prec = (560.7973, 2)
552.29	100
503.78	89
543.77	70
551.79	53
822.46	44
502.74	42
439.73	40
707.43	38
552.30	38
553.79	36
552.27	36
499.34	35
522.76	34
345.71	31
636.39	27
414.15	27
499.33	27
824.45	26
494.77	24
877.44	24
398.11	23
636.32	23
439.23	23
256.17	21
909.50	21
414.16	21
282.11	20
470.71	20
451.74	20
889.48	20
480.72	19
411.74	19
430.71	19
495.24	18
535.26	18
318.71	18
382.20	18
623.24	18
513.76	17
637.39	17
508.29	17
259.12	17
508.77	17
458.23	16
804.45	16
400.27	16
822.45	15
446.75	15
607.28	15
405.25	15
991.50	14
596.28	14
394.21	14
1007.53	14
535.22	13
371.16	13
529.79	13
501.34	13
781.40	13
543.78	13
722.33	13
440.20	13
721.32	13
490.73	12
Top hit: NPSDAHVRPK (very strong, 99%)
Mods: none; Molecular formula: C47H77N17O15; Theoretical neutral mass: 1119.5785 Da; Explained intensity: 36%; Bond coverage: 8 of 9; From protein: JAB domain-containing protein (NEF87_000056, A0ABY6HMH6); Neutral mass: 1119.580 Da; Order not fixed by the main ion series: P9-K10
Fragment matches:
552.29	100 precursor-NH3 2+
503.78	89 y9 2+
543.77	70 none
551.79	53 precursor-H2O 2+
822.46	44 y7
502.74	42 none
439.73	40 none
707.43	38 y6
552.30	38 none
553.79	36 none
552.27	36 none
499.34	35 none
522.76	34 none
345.71	31 none
636.39	27 y5
414.15	27 none
499.33	27 y4
824.45	26 none
494.77	24 y9-H2O 2+
877.44	24 b8
398.11	23 none
636.32	23 none
439.23	23 none
256.17	21 none
909.50	21 y8
414.16	21 b4
282.11	20 b3-NH3
470.71	20 none
451.74	20 none
889.48	20 none
480.72	19 none
411.74	19 none
430.71	19 b8-NH3 2+
495.24	18 none
535.26	18 none
318.71	18 none
382.20	18 none
623.24	18 none
513.76	17 none
637.39	17 none
508.29	17 none
259.12	17 none
508.77	17 none
458.23	16 none
804.45	16 y7-H2O
400.27	16 y3
822.45	15 none
446.75	15 none
607.28	15 internal-PSDAHV
405.25	15 none
991.50	14 none
596.28	14 none
394.21	14 none
1007.53	14 none
535.22	13 none
371.16	13 none
529.79	13 none
501.34	13 none
781.40	13 none
543.78	13 none
722.33	13 none
440.20	13 none
721.32	13 b7
490.73	12 none

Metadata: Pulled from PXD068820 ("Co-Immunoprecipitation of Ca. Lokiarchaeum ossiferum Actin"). Source species: Candidatus Lokiarchaeum ossiferum. Proteolysis was carried out with trypsin. Note that the instrument was timsTOF HT.